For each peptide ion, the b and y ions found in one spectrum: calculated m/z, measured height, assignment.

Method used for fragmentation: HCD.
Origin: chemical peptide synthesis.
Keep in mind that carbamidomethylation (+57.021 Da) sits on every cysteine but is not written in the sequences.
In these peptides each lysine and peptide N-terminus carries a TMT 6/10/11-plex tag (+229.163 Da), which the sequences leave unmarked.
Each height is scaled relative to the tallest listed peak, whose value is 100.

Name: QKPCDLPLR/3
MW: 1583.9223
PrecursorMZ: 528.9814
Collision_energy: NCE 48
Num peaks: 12
175.119 100 y1
288.203 8 y2
358.229 37 b1
385.256 23 y3
486.789 5 b4++
498.340 67 y4
544.302 54 b5++
613.367 5 y5
715.487 2 b2
773.397 2 y6
870.450 13 y7
1087.597 2 b5

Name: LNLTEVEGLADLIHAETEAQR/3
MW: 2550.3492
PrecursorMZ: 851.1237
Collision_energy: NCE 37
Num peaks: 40
175.119 15 y1
303.178 3 y2
343.254 11 b1
374.215 16 y3
457.297 13 b2
471.225 57 y8++
503.257 5 y4
527.767 4 y9++
570.381 16 b3
584.309 4 y10++
604.305 22 y5
641.823 3 y11++
671.429 18 b4
677.341 3 y12++
733.348 36 y6
762.394 3 y14++
800.472 73 b5
804.385 89 y7
826.916 1 y15++
874.493 5 b14++
899.540 37 b6
910.012 3 b15++
941.444 100 y8
974.533 2 b16++
1028.583 31 b7
1054.528 31 y9
1085.604 62 b8
1089.578 2 b18++
1125.097 1 b19++
1167.612 11 y10
1198.688 13 b9
1269.725 6 b10
1282.639 15 y11
1353.676 15 y12
1384.752 36 b11
1466.760 2 y13
1497.836 11 b12
1523.781 4 y14
1610.920 6 b13
1652.824 3 y15

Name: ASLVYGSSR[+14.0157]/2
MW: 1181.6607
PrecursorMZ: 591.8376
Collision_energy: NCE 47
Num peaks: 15
189.135 95 y1
276.167 11 y2
301.207 52 b1
363.199 4 y3
388.239 92 b2
420.220 14 y4
501.323 100 b3
583.283 14 y5
600.392 59 b4
682.352 7 y6
763.455 6 b5
795.436 3 y7
820.477 9 b6
882.468 6 y8
907.509 3 b7

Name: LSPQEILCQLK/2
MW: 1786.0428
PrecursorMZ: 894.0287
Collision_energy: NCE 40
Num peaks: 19
343.254 100 b1
376.276 80 y1
430.286 89 b2
489.360 40 y2
617.418 26 y3
655.398 22 b4
777.449 50 y4
784.440 85 b5
890.533 42 y5
897.524 38 b6
1003.617 16 y6
1010.608 23 b7
1132.660 10 y7
1170.639 9 b8
1260.718 3 y8
1298.698 8 b9
1357.771 17 y9
1411.782 3 b10
1444.803 9 y10

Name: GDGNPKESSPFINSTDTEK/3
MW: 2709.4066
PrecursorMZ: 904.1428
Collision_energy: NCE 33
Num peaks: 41
287.192 11 b1
376.276 83 y1
402.219 79 b2
459.240 13 b3
505.318 31 y2
514.300 25 b6++
573.283 83 b4
578.822 46 b7++
606.366 100 y3
622.338 40 b8++
642.338 3 y9++
665.854 56 b9++
670.336 9 b5
690.864 2 y10++
714.380 8 b10++
721.393 35 y4
787.914 57 b11++
822.441 29 y5
844.456 17 b12++
901.478 25 b13++
909.473 42 y6
944.994 4 b14++
1023.516 55 y7
1027.594 8 b6
1053.031 11 b16++
1069.573 12 y15++
1103.555 3 b17++
1126.594 4 y16++
1136.600 23 y8
1155.105 4 y17++
1156.636 15 b7
1168.076 2 b18++
1243.668 9 b8
1283.668 7 y9
1330.700 9 b9
1380.721 28 y10
1467.753 5 y11
1554.785 8 y12
1574.822 4 b11
1683.828 5 y13
1687.906 2 b12

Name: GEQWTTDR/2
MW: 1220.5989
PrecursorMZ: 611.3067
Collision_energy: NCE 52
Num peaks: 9
175.119 100 y1
287.192 16 b1
290.146 7 y2
391.194 4 y3
416.234 37 b2
492.241 3 y4
544.293 29 b3
678.321 2 y5
730.372 2 b4

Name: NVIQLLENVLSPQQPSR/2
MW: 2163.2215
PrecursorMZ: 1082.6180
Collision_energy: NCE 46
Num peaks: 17
175.119 14 y1
344.213 100 b1
359.204 11 y3
443.282 53 b2
487.262 2 y4
556.366 28 b3
684.424 28 b4
712.374 7 y6
797.508 10 b5
799.406 4 y7
910.592 4 b6
912.490 2 y8
1011.558 1 y9
1039.635 3 b7
1125.601 2 y10
1153.678 2 b8
1480.812 1 y13

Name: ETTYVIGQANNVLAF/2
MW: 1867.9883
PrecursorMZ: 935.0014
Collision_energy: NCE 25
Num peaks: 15
166.086 6 y1
237.123 6 y2
350.207 9 y3
359.213 3 b1
561.308 12 b3
724.371 21 b4
823.440 71 b5
933.479 3 y9
936.524 100 b6
993.545 15 b7
1121.604 29 b8
1192.641 18 b9
1306.684 9 b10
1420.727 6 b11
1519.795 9 b12